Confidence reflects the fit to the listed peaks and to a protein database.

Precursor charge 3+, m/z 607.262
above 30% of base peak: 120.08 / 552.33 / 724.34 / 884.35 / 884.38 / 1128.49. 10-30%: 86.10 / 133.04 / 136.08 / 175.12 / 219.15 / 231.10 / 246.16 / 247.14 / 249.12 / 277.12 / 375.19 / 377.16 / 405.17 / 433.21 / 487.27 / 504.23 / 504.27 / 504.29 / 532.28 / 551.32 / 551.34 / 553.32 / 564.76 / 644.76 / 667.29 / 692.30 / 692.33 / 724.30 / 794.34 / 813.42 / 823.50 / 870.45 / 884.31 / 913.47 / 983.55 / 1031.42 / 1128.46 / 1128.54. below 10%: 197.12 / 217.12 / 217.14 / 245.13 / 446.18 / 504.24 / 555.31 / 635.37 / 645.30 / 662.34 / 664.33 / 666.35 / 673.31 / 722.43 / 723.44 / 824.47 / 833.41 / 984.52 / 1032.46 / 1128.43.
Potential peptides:
1) FVEGVC[+57.0215]PFC[+57.0215]GYEEAR (0.99)
Modified residues: carbamidomethylation on C6 and carbamidomethylation on C9
Elemental formula: C80H114N20O25S2
Calculated mass: 1818.7705 Da
Explained intensity: 41%
From protein: Methionine--tRNA ligase, cytoplasmic (MARS1, P56192)
Residues: 400-414
Species: Homo sapiens
Measured neutral mass: 1818.764 Da
Fragment assignments: 120.08 [imm. F], 136.08 [imm. Y], 175.12 [y1], 219.15 [a2], 246.16 [y2], 247.14 [b2], 375.19 [y3], 433.21 [b4], 504.23 [VC[+57.0215]PF internal], 504.24 [y4], 532.28 [b5], 644.76 [y10++], 667.29 [y5], 692.30 [b6], 724.34 [y6], 884.35 [y7], 1031.42 [y8], 1128.49 [y9]

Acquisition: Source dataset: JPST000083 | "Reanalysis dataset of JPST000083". Origin (species): Homo sapiens. Recorded for this sample: strain: 414C2 induced pluripotent stem cell line; material: cells. Enzymatic digestion was performed using trypsin. Instrument of acquisition: TripleTOF 5600.